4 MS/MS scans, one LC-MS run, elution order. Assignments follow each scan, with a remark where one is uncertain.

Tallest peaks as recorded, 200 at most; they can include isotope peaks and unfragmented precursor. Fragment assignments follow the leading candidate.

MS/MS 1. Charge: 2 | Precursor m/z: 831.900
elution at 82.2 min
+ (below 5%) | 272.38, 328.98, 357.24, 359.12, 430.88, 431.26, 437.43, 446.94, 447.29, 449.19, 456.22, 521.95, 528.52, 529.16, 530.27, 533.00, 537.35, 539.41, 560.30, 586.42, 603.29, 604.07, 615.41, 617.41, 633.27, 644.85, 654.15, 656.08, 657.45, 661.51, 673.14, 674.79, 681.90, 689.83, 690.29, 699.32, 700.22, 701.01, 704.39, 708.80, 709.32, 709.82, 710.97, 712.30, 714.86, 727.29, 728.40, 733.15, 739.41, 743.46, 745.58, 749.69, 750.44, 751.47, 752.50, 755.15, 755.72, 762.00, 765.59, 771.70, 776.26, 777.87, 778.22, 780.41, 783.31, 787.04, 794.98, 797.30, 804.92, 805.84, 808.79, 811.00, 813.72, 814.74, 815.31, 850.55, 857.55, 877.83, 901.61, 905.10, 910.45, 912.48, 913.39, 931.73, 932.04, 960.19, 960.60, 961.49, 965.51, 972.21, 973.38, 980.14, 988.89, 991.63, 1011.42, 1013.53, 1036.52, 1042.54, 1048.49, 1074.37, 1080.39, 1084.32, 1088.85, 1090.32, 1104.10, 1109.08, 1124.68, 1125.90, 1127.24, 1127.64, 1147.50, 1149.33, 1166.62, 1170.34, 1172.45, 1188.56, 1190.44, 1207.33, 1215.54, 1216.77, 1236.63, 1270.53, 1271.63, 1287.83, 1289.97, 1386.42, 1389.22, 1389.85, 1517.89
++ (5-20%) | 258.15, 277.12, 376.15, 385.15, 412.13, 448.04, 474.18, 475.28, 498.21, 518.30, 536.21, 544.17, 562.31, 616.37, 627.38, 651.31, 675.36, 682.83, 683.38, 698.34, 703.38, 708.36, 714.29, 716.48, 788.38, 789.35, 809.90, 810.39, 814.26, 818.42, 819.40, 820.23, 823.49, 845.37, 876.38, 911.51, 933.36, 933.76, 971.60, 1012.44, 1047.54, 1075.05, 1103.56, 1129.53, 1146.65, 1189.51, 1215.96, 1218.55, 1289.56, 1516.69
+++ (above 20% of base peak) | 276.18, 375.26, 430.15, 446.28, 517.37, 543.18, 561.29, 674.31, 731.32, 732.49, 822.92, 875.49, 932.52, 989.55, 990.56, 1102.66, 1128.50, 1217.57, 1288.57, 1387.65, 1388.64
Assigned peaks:
- y11, 989.55
- b6, 674.31
- b15, 1387.65
- b5-H2O, 543.18
- y12, 1102.66
- y10, 932.52
- b15 isotope, 1388.64
- y5, 517.37
- b5, 561.29
- y2, 276.18
- y11 isotope, 990.56
- b7, 731.32
- y4, 446.28
- b12-H2O, 1128.50
- b14, 1288.57
- b13, 1217.57
- y3, 375.26
- parent-H2O++, 822.92
- b7 isotope, 732.49
- b4-H2O, 430.15
- y9, 875.49
- b8, 788.38
- y12 isotope, 1103.56
- b12-H2O isotope, 1129.53
- b14 isotope, 1289.56
- b13 isotope, 1218.55
- y10 isotope, 933.36
- y2-H2O, 258.15
- y6, 616.37
- b5-H2O isotope, 544.17
- y8, 818.42
- b12, 1146.65
- y7, 703.38
- b9, 845.37
- y5 isotope, 518.30
- y9 isotope, 876.38
- b16, 1516.69
- b11, 1047.54
- y3 isotope, 376.15
- b8 isotope, 789.35
- b5 isotope, 562.31
- y8 isotope, 819.40
- b12 isotope, 1147.50
- b11 isotope, 1048.49
- y6 isotope, 617.41
- y3-H2O, 357.24
- y7 isotope, 704.39
Call: (+27.99)-GC(+57.02)TTIIGGGDSVAAVEK
ID confidence: 90%
Modifications: formylation on the N-terminus and carbamidomethylation on C2
Molecular formula: C68H115N19O27S
Calculated monoisotopic mass: 1661.7931 Da
Taxon: Prymnesium parvum
Stretches of unproven order: G1-I5

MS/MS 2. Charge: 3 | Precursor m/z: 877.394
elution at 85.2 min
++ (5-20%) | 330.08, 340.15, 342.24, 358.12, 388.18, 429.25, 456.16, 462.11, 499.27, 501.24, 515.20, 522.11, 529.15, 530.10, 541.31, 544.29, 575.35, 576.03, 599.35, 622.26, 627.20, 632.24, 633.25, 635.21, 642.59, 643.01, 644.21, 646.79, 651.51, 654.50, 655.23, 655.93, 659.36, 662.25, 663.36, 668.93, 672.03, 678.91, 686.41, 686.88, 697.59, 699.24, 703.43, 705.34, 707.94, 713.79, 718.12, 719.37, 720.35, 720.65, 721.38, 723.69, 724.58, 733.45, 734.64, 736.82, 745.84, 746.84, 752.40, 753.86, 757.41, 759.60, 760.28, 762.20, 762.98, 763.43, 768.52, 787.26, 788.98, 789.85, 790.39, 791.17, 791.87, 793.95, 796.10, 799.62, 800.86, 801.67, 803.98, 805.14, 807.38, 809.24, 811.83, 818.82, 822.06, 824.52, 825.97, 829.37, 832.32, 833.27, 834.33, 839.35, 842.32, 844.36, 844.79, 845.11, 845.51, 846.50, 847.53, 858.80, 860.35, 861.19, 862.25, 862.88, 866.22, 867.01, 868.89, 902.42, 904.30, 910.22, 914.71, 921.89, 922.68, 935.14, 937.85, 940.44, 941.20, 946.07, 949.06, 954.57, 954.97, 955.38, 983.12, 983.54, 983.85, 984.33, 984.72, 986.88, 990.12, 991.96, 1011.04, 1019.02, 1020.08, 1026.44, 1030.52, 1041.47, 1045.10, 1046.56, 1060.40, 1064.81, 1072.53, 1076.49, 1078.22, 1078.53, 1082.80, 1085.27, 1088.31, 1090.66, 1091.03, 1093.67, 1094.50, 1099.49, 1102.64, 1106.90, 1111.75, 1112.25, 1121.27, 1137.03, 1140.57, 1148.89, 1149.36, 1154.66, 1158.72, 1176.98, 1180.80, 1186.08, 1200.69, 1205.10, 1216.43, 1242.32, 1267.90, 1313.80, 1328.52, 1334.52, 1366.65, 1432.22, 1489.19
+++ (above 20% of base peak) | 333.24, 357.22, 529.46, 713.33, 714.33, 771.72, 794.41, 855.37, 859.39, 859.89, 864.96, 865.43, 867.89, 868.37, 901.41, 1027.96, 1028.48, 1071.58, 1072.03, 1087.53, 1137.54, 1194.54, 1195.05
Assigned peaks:
- y19++, 1027.96
- y22++, 1194.54
- y10, 1087.53
- b14++, 771.72
- b16++, 864.96
- y8, 901.41
- y2, 333.24
- b3, 357.22
- y20++, 1071.58
- y7, 844.36
- y8 isotope, 902.42
- y17++, 921.89
- y11, 1200.69
- b5, 575.35
- y21++, 1137.03
- b22++, 1149.36
- y9 or b9, 1030.52
- b11++, 651.51
- b7, 787.26
- y5, 632.24
Call: LQDMSPDENRDGAIGEGPDALDWK via the M+1 peak
ID confidence: 99%
Modifications: none
Molecular formula: C110H169N31O42S
Calculated monoisotopic mass: 2628.1762 Da
Taxon: Prymnesium parvum
Stretches of unproven order: L1-Q2, P6-D7, E8-D11, G12-A13, G15-E16, P18-D19, A20-D22, W23-K24

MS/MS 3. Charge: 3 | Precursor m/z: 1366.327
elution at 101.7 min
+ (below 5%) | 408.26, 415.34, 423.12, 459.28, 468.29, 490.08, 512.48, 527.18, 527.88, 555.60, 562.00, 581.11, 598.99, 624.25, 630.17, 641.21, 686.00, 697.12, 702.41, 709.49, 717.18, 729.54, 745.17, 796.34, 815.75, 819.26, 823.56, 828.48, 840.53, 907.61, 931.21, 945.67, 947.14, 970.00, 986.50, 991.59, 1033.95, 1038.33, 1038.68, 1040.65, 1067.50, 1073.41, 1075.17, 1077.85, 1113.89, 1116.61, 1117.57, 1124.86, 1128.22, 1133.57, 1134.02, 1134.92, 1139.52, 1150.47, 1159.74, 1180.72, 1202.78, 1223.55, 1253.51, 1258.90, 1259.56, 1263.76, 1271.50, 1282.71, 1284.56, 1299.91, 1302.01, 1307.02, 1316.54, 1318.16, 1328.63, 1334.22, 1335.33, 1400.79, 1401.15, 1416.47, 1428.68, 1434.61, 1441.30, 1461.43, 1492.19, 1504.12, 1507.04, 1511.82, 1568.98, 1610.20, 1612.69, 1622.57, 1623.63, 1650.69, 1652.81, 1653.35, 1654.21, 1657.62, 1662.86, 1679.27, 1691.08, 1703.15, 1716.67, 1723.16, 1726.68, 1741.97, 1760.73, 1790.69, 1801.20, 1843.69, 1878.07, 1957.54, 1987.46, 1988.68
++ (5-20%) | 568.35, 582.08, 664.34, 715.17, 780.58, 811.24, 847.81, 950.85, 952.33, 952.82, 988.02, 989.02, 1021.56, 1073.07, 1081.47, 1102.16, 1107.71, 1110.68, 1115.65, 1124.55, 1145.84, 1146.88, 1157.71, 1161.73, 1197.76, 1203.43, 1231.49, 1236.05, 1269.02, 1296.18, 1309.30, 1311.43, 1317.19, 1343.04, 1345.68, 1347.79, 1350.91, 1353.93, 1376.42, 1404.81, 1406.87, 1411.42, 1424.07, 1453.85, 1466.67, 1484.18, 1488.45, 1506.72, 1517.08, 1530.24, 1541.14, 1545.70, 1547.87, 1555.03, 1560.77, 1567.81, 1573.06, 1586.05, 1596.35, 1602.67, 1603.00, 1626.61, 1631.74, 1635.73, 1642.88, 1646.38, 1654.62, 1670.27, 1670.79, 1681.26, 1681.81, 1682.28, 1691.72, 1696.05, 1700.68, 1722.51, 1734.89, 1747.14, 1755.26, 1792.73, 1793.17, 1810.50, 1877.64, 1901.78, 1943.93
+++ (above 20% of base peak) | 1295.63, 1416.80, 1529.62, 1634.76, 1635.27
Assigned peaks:
- y31++, 1634.76
- y24++, 1295.63
- y13, 1416.80
- y32++, 1670.79
- y11, 1145.84
- y17, 1793.17
- b15, 1506.72
- b16-H2O, 1586.05
- b13-NH3, 1347.79
- b17, 1703.15
- b10, 1038.68
Call: MLVENGLAPLPNDAAPVQISSWM(+15.99)GGDRDGNPNVTSTVTR via the M+1 peak
ID confidence: 80%
Close rivals: MLVENGLAPLPNDAAPVQISSW(+15.99)MGGDRDGNPNVTSTVTR via the M+1 peak (5%)
Taxon: Prymnesium parvum

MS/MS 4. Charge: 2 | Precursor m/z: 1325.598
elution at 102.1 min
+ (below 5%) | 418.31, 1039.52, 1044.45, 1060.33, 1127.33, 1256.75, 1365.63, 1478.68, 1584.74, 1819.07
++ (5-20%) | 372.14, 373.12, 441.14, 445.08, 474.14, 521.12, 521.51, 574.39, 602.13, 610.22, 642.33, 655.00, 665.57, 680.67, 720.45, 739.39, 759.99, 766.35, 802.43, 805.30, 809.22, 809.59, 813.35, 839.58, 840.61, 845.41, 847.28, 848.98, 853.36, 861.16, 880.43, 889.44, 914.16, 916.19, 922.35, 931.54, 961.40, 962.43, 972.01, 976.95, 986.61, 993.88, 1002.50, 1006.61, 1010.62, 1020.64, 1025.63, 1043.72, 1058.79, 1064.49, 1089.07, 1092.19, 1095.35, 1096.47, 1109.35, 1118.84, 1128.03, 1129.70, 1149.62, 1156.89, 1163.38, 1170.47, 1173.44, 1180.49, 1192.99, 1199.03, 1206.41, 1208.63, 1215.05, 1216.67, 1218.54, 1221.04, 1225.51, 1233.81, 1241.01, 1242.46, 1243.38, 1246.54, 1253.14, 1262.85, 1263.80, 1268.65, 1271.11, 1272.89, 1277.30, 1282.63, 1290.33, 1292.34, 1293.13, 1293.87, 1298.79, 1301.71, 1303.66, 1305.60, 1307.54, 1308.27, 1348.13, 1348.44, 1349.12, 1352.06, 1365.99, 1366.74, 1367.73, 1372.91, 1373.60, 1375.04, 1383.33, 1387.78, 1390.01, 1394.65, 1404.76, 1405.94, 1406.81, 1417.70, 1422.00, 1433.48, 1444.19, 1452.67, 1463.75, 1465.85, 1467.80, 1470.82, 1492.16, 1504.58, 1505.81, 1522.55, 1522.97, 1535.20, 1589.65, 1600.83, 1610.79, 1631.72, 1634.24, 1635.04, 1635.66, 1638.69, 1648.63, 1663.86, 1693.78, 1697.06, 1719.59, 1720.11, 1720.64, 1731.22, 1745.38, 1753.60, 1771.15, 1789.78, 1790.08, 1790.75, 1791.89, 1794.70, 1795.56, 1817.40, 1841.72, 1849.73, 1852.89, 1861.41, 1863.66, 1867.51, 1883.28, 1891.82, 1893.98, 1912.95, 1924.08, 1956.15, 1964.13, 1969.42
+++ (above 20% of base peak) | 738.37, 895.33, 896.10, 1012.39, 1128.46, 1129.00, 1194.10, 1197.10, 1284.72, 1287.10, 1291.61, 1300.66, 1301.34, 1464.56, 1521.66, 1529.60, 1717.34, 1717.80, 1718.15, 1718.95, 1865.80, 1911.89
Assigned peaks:
- y6, 738.37
- b10, 1128.46
- y15, 1521.66
- y14, 1464.56
- y18, 1865.80
- b19, 1911.89
- y15 isotope, 1522.55
- y6 isotope, 739.39
- y17, 1794.70
- y11-NH3, 1180.49
- y10-H2O, 1064.49
- b12, 1282.63
- y12, 1268.65
- y7, 809.22
- y17 isotope, 1795.56
- b14, 1452.67
- b7-H2O, 766.35
- b19 isotope, 1912.95
- y8, 880.43
Call: FLFTSSTAC(+57.02)LGPVADDSAAPDDYTK via the M+1 peak
ID confidence: 90%
Modifications: carbamidomethylation on C9
Molecular formula: C116H173N27O42S
Calculated monoisotopic mass: 2648.1952 Da
Taxon: Prymnesium parvum
Stretches of unproven order: F1-T7, C9-L10, D15-S17, P20-K25

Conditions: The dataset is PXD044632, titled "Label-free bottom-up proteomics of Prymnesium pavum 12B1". The analysed material came from Prymnesium parvum. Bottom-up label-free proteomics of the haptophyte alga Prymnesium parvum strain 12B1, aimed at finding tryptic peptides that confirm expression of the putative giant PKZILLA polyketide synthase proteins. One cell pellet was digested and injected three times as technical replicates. Proteins were subjected to digestion with trypsin. Fragmentation was carried out by CID, with Orbitrap Fusion as the instrument. Fragment m/z values are accurate only to about 0.5.